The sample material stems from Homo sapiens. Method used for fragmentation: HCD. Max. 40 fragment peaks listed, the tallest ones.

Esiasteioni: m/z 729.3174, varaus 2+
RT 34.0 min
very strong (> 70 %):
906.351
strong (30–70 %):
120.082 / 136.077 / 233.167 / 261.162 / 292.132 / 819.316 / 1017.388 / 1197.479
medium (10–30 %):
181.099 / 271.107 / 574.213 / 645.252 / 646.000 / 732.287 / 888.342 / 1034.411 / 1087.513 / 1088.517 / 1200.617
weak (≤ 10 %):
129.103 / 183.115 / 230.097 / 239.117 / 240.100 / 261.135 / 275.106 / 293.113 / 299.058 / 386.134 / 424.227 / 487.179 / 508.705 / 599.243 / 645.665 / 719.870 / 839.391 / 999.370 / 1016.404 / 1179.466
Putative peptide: FLYQSSSASTDHD (99%)
Modified residues: none
Chemical formula: C62H88N16O25
Theoretical neutral mass: 1456.6107 Da
Precursor error: +6.6 ppm
Share of listed intensity explained: 80%
Taxon: Homo sapiens
Peak identities:
immonium F: 120.082
immonium Y: 136.077
a2: 233.167
b2: 261.162
y2: 271.107
internal-YQ: 292.132
y3: 386.134
b3: 424.227
y4: 487.179
y10-H2O^2: 508.705
y5: 574.213
y11^2: 599.243
y6: 645.252
y7: 732.287
y8: 819.316
y9-H2O: 888.342
y9: 906.351
y10-H2O: 1016.404
y10-NH3: 1017.388
y10: 1034.411
y11-H2O: 1179.466
y11: 1197.479